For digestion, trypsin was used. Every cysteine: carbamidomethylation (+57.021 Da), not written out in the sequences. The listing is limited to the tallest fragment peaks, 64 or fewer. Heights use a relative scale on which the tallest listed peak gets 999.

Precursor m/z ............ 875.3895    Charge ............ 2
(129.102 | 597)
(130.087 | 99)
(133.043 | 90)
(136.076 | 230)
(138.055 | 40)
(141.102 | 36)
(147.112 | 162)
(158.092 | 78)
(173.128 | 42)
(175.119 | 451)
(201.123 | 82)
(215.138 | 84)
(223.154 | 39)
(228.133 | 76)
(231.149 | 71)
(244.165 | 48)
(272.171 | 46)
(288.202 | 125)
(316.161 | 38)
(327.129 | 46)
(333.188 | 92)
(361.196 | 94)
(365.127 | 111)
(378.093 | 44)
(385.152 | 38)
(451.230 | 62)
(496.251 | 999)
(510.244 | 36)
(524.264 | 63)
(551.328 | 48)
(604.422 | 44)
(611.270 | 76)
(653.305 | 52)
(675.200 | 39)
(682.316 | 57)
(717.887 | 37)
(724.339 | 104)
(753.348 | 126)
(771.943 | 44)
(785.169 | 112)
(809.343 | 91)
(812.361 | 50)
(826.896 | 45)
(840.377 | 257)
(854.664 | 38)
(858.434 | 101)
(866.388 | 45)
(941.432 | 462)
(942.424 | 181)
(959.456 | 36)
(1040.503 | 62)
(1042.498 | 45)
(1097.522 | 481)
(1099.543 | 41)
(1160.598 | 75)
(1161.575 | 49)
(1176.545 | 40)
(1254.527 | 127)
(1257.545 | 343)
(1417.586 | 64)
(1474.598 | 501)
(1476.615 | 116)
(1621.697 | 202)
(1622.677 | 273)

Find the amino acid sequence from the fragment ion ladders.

The 2+ precursor ion, m/z 875.3895, has neutral mass 1748.764 Da.

From a start of water plus a proton (19.018), the y ions read from the C-terminal end:
y1 175.119: +156.101 = R
y(n) 496.251: +321.132 = a gap that this step does not resolve
y(n) 611.270: +115.019 = D
y(n) 682.316: +71.046 = A
y(n) 753.348: +71.032 = A
y(n) 840.377: +87.029 = S
y(n) 941.432: +101.055 = T
y(n) 1040.503: +99.071 = V
y(n) 1097.522: +57.019 = G
y(n) 1257.545: +160.023 = C(+57.02)
Interval from the last y ion to the full peptide (MH+): 492.23 = a gap that this step does not resolve

The b series is read from the N-terminus and starts from a proton (1.007):
b(n) 333.188: +332.181 = a gap that this step does not resolve
b(n) 809.343: +476.155 = a gap that this step does not resolve
b(n) 1254.527: +445.184 = a gap that this step does not resolve
b(n) 1417.586: +163.059 = Y
b(n) 1474.598: +57.012 = G
Remaining mass between the last b ion and MH+ - H2O: 257.16 = possibly R + T (order not shown)

Joining the ladders at b 333.188 and y 1257.545: 160.05 = C(+57.02)
Joining the ladders at b 1474.598 and y 175.119: 101.06 = T

That gives [gap 332.181]CCGVTSAADYGTR; these steps do not settle the rest.

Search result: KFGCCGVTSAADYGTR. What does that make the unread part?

- KFG: calculated 332.185, observed 332.181
Calculated mass 1748.761 Da; observed 1748.764 Da.

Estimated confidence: near certain
Annotation: 133.04 imm C(cam); 136.08 imm Y; 158.09 y1-NH3; 173.13 internal VT-CO; 175.12 y1; 201.12 internal VT; 316.16 b3-NH3; 333.19 b3; 365.13 internal FGC; 378.09 internal GCC; 496.25 y4; 611.27 y5; 682.32 y6; 753.35 y7; 809.34 b7; 840.38 y8; 866.39 prec-H2O++; 941.43 y9; 1040.50 y10; 1097.52 y11; 1254.53 b12; 1257.55 y12; 1417.59 b13; 1474.60 b14; 1621.70 y15